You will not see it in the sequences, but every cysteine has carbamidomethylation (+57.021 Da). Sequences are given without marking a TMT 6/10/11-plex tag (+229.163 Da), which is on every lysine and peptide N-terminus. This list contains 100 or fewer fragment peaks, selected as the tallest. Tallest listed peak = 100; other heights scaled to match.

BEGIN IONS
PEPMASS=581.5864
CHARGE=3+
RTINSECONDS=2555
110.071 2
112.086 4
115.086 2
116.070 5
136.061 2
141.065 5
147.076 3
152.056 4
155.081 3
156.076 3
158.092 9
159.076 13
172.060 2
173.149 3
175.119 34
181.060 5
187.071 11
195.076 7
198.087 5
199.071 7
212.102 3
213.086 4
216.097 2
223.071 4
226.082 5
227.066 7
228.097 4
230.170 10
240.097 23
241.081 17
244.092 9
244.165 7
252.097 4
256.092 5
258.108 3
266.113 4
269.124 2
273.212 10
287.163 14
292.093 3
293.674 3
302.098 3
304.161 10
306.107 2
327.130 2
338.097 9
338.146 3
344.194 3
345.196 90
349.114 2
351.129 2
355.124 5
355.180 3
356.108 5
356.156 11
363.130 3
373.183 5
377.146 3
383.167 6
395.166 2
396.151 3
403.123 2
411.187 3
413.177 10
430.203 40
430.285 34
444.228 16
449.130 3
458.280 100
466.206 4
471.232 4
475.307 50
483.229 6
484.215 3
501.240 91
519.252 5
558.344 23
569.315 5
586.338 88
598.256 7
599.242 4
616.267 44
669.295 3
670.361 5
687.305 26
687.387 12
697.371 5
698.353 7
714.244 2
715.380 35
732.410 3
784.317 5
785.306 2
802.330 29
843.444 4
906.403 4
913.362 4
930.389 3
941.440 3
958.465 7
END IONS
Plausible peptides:
#1 DLQEQDADAGS(+79.97)ER | 99%
PTMs: phosphorylation on S11 | Mass error: +0.8 ppm | Intensity explained: 68% | Organism: Homo sapiens
Fragment matches: y1 at 175.119, y2 at 304.161, y6 at 714.244, b1 at 345.196, b2 at 458.280, b3 at 586.338, b4 at 715.380, b5 at 843.444, b6 at 958.465, y1-NH3 at 158.092, y3-H3PO4 at 373.183, y4-H3PO4 at 430.203, y5-H3PO4 at 501.240, y6-H3PO4 at 616.267, y6-NH3++ at 349.114, y7-H3PO4 at 687.305, y8-H3PO4 at 802.330, y9-H3PO4 at 930.389, b3-NH3 at 569.315, b4-H2O at 697.371, b4-NH3 at 698.353, b6-NH3 at 941.440, a2 at 430.285, a3 at 558.344, a4 at 687.387, internal DA-CO at 159.076, internal DA at 187.071, internal QD-CO at 216.097, internal QE-H2O at 240.097, internal QD at 244.092, internal QE at 258.108, internal DAD at 302.098, R-NH3 immonium at 112.086, whole tag at 230.170

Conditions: The specimen is from Homo sapiens. The proteins underwent trypsin digestion. Data acquired on Q Exactive.